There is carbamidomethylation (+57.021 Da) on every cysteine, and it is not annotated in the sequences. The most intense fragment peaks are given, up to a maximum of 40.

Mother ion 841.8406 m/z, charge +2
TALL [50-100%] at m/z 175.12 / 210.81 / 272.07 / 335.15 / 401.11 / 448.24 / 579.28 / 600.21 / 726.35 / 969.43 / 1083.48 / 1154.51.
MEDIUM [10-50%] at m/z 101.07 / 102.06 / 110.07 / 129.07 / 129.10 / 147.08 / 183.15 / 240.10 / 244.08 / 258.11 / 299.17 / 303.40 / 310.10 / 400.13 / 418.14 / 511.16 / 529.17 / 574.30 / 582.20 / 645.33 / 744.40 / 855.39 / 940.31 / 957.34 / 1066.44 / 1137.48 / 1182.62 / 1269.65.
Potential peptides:
  [-17.0265]-QCEQANNEFMLCR: 99%
Mods: cyclisation to pyroglutamate on the N-terminus; Theoretical neutral mass: 1681.6647 Da; Backbone bonds with an ion: 11 of 12; Stretches of unproven order: Q1-C2
Fragment ions: 101.07 = imm(Q), 102.06 = imm(E), 175.12 = y1, 240.10 = internal EQ-18, 244.08 = a2, 258.11 = internal EQ, 272.07 = b2, 335.15 = y2, 400.13 = internal CEQ-18, 401.11 = b3, 418.14 = internal CEQ, 448.24 = y3, 511.16 = b4-18, 529.17 = b4, 579.28 = y4, 582.20 = b5-18, 600.21 = b5, 726.35 = y5, 855.39 = y6, 940.31 = b8-17, 957.34 = b8, 969.43 = y7, 1066.44 = y8-17, 1083.48 = y8, 1137.48 = y9-17, 1154.51 = y9

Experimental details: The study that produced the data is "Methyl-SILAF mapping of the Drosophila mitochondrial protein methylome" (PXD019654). Taxonomy: Drosophila melanogaster. The study maps mitochondrial protein methylation in Drosophila larvae using stable isotope labelling of amino acids in flies (methyl-SILAF) on holidic food. These runs appear to test whether folate species contribute methyl groups to proteins: larvae were fed heavy-labelled serine and total lysates were compared with a background run. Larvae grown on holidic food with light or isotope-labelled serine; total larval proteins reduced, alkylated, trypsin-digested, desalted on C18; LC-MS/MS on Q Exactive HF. Peptides were produced with trypsin as the protease. The experiment used HCD for fragmentation.